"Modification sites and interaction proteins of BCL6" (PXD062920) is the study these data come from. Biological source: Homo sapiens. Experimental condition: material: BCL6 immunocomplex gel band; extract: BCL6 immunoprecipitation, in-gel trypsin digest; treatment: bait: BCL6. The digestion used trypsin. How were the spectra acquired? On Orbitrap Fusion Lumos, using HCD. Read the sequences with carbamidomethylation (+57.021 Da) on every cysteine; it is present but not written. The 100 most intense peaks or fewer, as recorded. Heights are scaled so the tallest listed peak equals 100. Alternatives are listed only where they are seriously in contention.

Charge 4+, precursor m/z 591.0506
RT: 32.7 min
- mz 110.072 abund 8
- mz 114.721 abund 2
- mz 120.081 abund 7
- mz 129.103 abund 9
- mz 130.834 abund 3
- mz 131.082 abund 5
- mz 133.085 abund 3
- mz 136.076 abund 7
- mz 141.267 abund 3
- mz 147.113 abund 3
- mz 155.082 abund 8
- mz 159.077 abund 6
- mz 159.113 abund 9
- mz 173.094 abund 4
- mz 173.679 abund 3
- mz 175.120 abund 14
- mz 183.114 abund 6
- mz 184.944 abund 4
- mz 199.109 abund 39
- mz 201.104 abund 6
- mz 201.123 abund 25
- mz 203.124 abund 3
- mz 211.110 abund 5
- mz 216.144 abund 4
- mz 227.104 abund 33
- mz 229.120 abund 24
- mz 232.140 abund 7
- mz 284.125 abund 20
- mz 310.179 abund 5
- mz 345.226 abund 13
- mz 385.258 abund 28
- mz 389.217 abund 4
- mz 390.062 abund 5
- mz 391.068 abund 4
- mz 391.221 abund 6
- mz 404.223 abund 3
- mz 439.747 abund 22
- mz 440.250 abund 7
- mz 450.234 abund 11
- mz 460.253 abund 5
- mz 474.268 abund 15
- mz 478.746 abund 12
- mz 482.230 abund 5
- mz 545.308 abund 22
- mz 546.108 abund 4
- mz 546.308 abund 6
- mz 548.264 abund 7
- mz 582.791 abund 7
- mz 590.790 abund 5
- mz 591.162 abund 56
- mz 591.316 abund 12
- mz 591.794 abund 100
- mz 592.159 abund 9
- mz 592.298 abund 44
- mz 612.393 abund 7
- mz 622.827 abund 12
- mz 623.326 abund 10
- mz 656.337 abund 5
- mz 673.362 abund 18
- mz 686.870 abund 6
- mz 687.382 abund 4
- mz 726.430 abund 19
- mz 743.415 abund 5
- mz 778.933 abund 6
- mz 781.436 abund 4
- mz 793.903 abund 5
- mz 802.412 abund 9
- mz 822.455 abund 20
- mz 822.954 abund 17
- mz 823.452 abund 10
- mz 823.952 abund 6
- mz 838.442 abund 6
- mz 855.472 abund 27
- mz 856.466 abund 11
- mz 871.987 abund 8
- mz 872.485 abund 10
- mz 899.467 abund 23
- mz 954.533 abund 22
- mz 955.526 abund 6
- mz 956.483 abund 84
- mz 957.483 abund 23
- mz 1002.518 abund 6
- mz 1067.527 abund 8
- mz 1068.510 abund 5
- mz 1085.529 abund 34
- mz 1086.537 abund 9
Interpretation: ASEAEMVSAIKPPREEFLNSR
P(correct): 0.90
Modified residues: none
Formula: C101H165N29O34S
Calculated mass: 2360.1794 Da
Mass error: -2.6 ppm
Share of listed intensity explained: 16%
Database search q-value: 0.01
Protein: B-cell lymphoma 6 protein (BCL6, P41182)
Taxon: Homo sapiens
Order taken from the database: A1-S2, E3-M6, R14-S20
Assigned peaks: 120.081 -> imm. F, 131.082 -> a2, 159.077 -> b2, 175.120 -> y1, 622.827 -> y10²⁺, 623.326 -> y10²⁺ iso1, 656.337 -> b13²⁺, 686.870 -> y11²⁺, 743.415 -> y12²⁺, 778.933 -> y13²⁺, 822.455 -> y14²⁺, 822.954 -> y14²⁺ iso1, 823.452 -> y14²⁺ iso2, 823.952 -> y14²⁺ iso3, 871.987 -> y15²⁺, 872.485 -> y15²⁺ iso1, 1085.529 -> b20-NH3²⁺